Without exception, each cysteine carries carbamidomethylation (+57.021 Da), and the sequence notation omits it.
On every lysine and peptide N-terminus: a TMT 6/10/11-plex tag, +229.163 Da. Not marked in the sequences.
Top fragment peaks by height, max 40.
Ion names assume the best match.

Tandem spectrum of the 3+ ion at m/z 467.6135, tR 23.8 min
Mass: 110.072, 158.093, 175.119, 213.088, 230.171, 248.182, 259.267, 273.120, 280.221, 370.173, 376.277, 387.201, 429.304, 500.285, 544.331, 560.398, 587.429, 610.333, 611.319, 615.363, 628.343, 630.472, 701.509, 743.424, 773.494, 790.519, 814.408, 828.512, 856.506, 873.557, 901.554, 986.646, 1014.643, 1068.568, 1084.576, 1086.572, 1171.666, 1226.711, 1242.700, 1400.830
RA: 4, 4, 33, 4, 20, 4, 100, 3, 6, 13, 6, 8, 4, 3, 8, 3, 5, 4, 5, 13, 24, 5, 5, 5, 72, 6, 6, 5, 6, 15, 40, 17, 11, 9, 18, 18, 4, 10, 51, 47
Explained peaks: y1 = 175.119, y3 = 387.201, y4 = 500.285, y5 = 628.343, y7 = 814.408, b1 = 587.429, b3 = 773.494, b4 = 901.554, b5 = 1014.643, b7 = 1226.711, y1-17 = 158.093, y2-17 = 273.120, y3-17 = 370.173, y5-18 = 610.333, y5-17 = 611.319, a2 = 630.472, a4 = 873.557, a5 = 986.646, parent = 1400.830, intact tag = 230.171
Sequence: KAN[Deamidated]QLPDR
Match probability: 99%
Theoretical neutral mass: 1399.8189 Da
Error: -0.2 ppm
Intensity explained: 55%
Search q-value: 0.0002
Protein: Oligopeptidase PepF (pepF, O31605)
Location: 67-74
Species: Bacillus subtilis
Measured neutral mass: 1399.819 Da

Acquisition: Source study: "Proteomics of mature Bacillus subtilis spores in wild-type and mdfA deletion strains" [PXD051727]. organism=Bacillus subtilis PY79. Sample details: strain: PY79; material: mature spores; extract: high pH reversed-phase peptide fraction; fraction: 3. Peptides were generated by digestion with trypsin. Spectra from Orbitrap Fusion.